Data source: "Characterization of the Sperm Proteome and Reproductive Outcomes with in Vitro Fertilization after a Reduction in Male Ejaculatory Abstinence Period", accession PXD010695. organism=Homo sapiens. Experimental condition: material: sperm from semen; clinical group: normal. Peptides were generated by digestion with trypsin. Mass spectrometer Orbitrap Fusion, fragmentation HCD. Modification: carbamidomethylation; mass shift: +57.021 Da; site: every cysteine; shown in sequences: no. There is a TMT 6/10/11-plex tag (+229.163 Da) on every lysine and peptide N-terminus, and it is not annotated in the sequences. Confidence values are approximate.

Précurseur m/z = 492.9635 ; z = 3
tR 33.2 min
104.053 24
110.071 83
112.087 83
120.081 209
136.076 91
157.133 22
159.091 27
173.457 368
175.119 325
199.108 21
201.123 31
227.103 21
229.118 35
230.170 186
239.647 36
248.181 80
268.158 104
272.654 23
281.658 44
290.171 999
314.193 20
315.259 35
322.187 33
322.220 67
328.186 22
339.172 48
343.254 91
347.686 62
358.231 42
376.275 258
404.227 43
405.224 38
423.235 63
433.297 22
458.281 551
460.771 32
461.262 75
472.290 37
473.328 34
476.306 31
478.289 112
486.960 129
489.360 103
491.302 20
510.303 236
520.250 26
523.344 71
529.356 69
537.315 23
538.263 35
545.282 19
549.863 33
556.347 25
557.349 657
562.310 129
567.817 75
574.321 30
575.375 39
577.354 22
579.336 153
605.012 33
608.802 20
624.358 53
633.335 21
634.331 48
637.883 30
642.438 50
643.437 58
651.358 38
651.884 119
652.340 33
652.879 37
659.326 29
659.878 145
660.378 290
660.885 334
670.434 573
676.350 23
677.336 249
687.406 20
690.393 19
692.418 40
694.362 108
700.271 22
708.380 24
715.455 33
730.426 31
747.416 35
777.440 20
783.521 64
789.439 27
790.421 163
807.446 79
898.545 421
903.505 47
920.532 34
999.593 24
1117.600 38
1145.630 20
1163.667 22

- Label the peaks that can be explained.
  175.119: y1 | 478.289: y3 | 239.647: y3^2 | 579.336: y4 | 290.171: y4^2 | 694.362: y5 | 347.686: y5^2 | 807.446: y6 | 404.227: y6^2 | 920.532: y7 | 460.771: y7^2 | 510.303: y8^2 | 567.817: y9^2 | 343.254: b1 | 458.281: b2 | 557.349: b3 | 670.434: b4 | 783.521: b5 | 898.545: b6 | 999.593: b7 | 651.884: b9^2 | 314.193: y2-NH3 | 461.262: y3-NH3 | 562.310: y4-NH3 | 281.658: y4-NH3^2 | 676.350: y5-H2O | 677.336: y5-NH3 | 339.172: y5-NH3^2 | 789.439: y6-H2O | 790.421: y6-NH3 | 903.505: y7-NH3 | 1117.600: y9-NH3 | 315.259: a1 | 529.356: a3 | 642.438: a4 | 486.960: p-H2O^3 | 201.123: internal LD-CO | 229.118: internal LD | 328.186: internal DVL | 405.224: internal TFR | 520.250: internal DTFR | 112.087: immonium R-NH3 | 120.081: immonium F | 230.170: whole tag

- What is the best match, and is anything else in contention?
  {"IDVLLDTFRR": 0.99}

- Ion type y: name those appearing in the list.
  y1, y3, y4, y5, y6, y7, y8 and y9.

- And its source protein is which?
  Activating signal cointegrator 1 complex subunit 1 (ASCC1, Q8N9N2), residues 148 to 157.